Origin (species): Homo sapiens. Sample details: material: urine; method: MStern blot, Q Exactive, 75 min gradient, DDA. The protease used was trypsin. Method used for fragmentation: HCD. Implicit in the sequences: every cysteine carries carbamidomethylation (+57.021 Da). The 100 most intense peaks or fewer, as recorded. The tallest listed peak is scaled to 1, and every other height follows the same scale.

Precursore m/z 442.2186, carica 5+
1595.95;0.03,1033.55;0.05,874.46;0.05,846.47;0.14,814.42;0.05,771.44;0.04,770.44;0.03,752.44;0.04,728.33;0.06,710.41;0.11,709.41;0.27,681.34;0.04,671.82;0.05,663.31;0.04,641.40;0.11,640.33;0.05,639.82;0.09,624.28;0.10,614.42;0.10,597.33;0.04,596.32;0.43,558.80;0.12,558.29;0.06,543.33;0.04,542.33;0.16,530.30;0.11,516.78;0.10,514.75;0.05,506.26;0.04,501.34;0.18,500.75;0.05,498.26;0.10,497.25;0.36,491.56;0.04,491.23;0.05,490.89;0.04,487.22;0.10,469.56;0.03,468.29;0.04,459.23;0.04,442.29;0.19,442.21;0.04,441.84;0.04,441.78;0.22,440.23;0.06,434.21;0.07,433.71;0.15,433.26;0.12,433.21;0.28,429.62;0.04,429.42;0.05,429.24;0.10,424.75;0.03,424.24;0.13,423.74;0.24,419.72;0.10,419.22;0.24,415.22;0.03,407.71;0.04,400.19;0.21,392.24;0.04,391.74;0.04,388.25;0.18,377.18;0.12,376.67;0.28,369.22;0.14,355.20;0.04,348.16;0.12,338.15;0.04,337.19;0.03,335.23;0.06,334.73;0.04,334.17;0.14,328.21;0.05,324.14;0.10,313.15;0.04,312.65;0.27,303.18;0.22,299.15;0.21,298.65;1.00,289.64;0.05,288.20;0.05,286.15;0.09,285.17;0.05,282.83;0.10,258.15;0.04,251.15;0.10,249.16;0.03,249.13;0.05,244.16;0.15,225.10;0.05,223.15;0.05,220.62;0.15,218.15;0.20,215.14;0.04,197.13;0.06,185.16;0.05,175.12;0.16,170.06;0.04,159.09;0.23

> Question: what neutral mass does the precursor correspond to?
2206.057 Da, the result of (m/z minus 1.00728) times 5.

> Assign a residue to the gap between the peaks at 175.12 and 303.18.
Difference 128.06, in line with glutamine (Q) (residue mass 128.06).

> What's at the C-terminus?
Arginine, R.

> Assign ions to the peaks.
* 159.09 = W immonium
* 175.12 = y1
* 220.62 = y3++
* 223.15 = int HL-CO
* 225.10 = int SH
* 249.13 = y4++
* 251.15 = int HL
* 282.83 = y7+++
* 285.17 = b3
* 286.15 = y2-NH3
* 303.18 = y2
* 312.65 = b6++
* 313.15 = b6++ isotope
* 324.14 = int WH
* 348.16 = b7++
* 355.20 = y6++
* 376.67 = b8++
* 377.18 = b8++ isotope
* 400.19 = b4
* 415.22 = y7-NH3++
* 423.74 = y7++
* 424.24 = y7++ isotope
* 429.42 = precursor-CH4SO^5
* 429.62 = precursor-CH4SO^5 isotope
* 433.21 = b9++
* 433.71 = b9++ isotope
* 434.21 = b9++ 2nd isotope
* 440.23 = y3
* 459.23 = a5
* 487.22 = b5
* 497.25 = y4
* 498.26 = y4 isotope
* 514.75 = b10++
* 516.78 = y8++
* 596.32 = y5
* 597.33 = y5 isotope
* 624.28 = b6
* 639.82 = y10-CH4SO++
* 640.33 = y10-CH4SO++ isotope
* 663.31 = y10-NH3++
* 671.82 = y10++
* 709.41 = y6
* 710.41 = y6 isotope
* 846.47 = y7

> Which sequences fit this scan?
GARDSHAGLYM(+15.99)WHLVGHQR 99%